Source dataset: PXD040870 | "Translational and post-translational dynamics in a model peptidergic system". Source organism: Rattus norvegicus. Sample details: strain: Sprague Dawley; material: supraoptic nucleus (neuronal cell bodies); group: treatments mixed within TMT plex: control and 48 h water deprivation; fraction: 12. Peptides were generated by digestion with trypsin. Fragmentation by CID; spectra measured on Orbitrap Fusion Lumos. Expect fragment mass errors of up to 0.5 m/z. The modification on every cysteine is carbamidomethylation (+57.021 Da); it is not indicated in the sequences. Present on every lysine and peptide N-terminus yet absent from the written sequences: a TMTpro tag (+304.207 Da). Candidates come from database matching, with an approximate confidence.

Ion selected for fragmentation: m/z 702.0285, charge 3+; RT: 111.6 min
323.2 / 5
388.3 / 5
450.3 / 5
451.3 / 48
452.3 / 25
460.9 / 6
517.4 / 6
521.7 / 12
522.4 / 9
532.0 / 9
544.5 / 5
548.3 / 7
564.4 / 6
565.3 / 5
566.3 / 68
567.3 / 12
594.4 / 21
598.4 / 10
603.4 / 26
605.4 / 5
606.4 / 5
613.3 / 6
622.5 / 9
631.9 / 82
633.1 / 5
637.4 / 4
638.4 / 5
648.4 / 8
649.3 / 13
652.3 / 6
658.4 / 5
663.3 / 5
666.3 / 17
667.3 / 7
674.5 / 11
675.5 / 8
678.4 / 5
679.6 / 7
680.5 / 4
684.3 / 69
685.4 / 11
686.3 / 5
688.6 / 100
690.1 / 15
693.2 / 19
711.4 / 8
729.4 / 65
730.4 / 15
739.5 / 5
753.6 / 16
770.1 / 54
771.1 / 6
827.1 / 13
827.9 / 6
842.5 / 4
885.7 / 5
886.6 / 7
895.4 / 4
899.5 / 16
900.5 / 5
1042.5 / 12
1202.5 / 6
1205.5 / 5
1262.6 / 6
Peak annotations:
y1+ +K	451.3
y2+ +D	566.3
y3+ +Y	729.4
y4+ +L	842.5
y5+ +G	899.5
y5++	450.3
y6++ +Y	532.0
y7++ +F	605.4
y11++	827.1
b3+ +FPE	678.4
b5+ +CG	895.4
b6+ +F	1042.5
b6++	521.7
b7+ +Y	1205.5
b7++	603.4
b8+ +G	1262.6
b8++	631.9
b9++ +L	688.6
b10++ +Y	770.1
y2-H2O+	548.3
y3-H2O+	711.4
b7-H2O++	594.4
y2+ isotope	567.3
y3+ isotope	730.4
y5+ isotope	900.5
Interpretation: FPECGFYGLYDK
Estimated probability: 99%
Elemental formula: C87[13C]14H144N16[15N]4O26S; Calculated monoisotopic mass: 2103.0632 Da; Precursor mass error: +0.2 ppm; Intensity explained: 62%; Backbone bonds with an ion: 9 of 11; Neutral mass: 2103.064 Da; Order not shown by the fragments: P2-E3, C4-G5